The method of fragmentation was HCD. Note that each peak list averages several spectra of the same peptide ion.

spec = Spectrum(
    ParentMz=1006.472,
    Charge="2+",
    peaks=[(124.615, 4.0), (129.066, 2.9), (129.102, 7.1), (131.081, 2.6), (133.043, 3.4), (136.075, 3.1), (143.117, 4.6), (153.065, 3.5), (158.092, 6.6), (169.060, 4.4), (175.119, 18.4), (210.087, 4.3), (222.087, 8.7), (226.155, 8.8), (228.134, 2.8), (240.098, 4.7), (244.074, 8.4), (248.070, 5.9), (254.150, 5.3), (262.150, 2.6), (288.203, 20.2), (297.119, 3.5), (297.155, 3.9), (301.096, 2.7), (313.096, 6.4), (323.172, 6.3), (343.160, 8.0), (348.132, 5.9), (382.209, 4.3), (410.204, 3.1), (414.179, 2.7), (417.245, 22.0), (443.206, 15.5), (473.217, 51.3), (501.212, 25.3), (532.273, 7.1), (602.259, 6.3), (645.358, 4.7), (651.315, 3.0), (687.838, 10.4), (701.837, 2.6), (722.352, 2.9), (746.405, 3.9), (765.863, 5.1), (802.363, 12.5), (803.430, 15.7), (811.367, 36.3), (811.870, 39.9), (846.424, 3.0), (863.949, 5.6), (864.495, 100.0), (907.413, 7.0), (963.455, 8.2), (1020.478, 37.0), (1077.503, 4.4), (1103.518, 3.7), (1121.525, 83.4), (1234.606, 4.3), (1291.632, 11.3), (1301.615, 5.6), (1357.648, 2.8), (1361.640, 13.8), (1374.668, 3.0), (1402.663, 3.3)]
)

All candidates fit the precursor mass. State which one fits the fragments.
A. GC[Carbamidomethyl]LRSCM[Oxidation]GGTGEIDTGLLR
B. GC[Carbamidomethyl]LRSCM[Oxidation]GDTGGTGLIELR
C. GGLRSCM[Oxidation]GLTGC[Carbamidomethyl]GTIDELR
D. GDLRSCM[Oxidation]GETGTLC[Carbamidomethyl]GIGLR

C, which is GGLRSCM[Oxidation]GLTGC[Carbamidomethyl]GTIDELR. Matched b and y ions per candidate: 2 for A, 3 for B, 13 for C and 2 for D.

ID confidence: 0.99
Fragment annotation: 175.119 is y1+, 288.203 is y2+, 417.245 is y3+, 532.273 is y4+, 645.358 is y5+, 746.405 is y6+, 803.430 is y7+, 963.455 is y8+, 1020.478 is y9+, 1121.525 is y10+, 1234.606 is y11+, 1291.632 is y12+, 228.134 is b3+, 158.092 is y1-NH3+, 1103.518 is y10-H2O+, 1374.668 is y13-CH4SO+, 133.043 is immonium C(cam)